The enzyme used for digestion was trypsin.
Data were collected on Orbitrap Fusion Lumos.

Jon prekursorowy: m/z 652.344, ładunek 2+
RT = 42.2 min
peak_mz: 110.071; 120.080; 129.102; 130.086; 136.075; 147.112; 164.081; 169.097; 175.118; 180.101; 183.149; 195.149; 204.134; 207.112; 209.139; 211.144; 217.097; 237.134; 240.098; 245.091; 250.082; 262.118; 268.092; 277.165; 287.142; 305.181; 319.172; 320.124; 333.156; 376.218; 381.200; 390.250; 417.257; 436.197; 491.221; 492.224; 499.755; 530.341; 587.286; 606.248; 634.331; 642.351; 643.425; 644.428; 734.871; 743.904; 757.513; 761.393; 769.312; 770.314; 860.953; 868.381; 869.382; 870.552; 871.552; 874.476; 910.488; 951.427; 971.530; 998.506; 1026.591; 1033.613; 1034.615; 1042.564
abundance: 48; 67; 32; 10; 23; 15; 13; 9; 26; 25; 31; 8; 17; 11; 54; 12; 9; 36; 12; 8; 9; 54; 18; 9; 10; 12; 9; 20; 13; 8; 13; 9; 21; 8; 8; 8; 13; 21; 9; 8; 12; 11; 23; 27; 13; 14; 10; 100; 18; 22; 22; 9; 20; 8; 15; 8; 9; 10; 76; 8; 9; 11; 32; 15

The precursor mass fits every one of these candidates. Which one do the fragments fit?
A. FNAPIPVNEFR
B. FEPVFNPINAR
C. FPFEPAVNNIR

A.

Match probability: 99%
Marked peaks:
- y_1, 175.118
- y_6, 761.393
- y_6^2, 381.200
- y_7, 874.476
- y_8, 971.530
- y_9, 1042.564
- b_2, 262.118
- b_3, 333.156
- b_2-NH3, 245.091
- int(PVNEF), 587.286
- immonium F, 120.080